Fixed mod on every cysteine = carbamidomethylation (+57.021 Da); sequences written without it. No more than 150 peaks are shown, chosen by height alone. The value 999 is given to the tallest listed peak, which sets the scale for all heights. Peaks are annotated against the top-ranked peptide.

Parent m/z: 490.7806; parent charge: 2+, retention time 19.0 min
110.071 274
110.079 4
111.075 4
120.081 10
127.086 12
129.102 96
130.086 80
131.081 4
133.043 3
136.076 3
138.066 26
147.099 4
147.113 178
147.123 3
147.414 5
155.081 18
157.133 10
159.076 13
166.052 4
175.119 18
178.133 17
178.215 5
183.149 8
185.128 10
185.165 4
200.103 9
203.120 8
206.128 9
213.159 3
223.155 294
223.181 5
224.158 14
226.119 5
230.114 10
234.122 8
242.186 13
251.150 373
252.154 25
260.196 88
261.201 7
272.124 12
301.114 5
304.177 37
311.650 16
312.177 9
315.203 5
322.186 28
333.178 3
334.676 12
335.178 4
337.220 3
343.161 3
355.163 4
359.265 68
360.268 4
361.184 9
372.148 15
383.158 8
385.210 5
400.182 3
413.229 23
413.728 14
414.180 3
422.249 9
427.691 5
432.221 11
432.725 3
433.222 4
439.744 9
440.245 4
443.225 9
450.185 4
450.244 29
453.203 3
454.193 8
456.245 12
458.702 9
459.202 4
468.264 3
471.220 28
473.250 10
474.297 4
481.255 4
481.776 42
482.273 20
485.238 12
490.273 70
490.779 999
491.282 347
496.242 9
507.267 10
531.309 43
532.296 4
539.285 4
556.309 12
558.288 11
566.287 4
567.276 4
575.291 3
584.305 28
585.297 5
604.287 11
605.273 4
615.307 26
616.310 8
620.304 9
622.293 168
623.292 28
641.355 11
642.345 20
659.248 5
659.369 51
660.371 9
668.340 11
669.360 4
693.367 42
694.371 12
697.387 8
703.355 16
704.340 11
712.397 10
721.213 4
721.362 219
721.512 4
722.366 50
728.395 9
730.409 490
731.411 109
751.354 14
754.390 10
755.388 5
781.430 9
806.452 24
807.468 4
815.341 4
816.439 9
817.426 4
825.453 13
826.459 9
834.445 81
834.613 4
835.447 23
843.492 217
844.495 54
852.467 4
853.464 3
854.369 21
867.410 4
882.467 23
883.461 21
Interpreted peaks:
  147.113 y1
  260.196 y2
  359.265 y3
  474.297 y4
  531.309 y5
  659.369 y6
  730.409 y7
  843.492 y8
  422.249 y8++
  251.150 b2
  322.186 b3
  450.244 b4
  507.267 b5
  622.293 b6
  311.650 b6++
  721.362 b7
  361.184 b7++
  834.445 b8
  129.102 y1-H2O
  130.086 y1-NH3
  242.186 y2-H2O
  641.355 y6-H2O
  642.345 y6-NH3
  712.397 y7-H2O
  304.177 b3-H2O
  604.287 b6-H2O
  605.273 b6-NH3
  703.355 b7-H2O
  704.340 b7-NH3
  816.439 b8-H2O
  817.426 b8-NH3
  223.155 a2
  693.367 a7
  806.452 a8
  481.776 prec-H2O++
  490.779 prec++
  157.133 int LA-CO
  185.128 int LA
  185.165 int VL-CO
  200.103 int AQ
  213.159 int VL
  272.124 int GDV
  301.114 int QGD
  372.148 int AQGD
  385.210 int GDVL
  400.182 int QGDV
  110.071 H immonium
  111.075 H immonium M+1
  224.158 a2 M+1
  252.154 b2 M+1
  261.201 y2 M+1
  360.268 y3 M+1
  482.273 prec-H2O++ M+1
  491.282 prec++ M+1
  623.292 b6 M+1
  660.371 y6 M+1
  694.371 a7 M+1
  722.366 b7 M+1
  731.411 y7 M+1
  807.468 a8 M+1
  835.447 b8 M+1
  844.495 y8 M+1
Interpretation: HLAQGDVLK - high
Mods: none
Monoisotopic mass: 979.5451 Da
Bond coverage: 8 of 8
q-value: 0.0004
Measured neutral mass: 979.547 Da
Termini: one end was not made by the enzyme

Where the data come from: Experimental condition: run type: standard; material: synthetic tryptic peptide pool. Instrument and fragmentation method: Orbitrap Fusion ETD, HCD. The sample consists of synthetic peptides.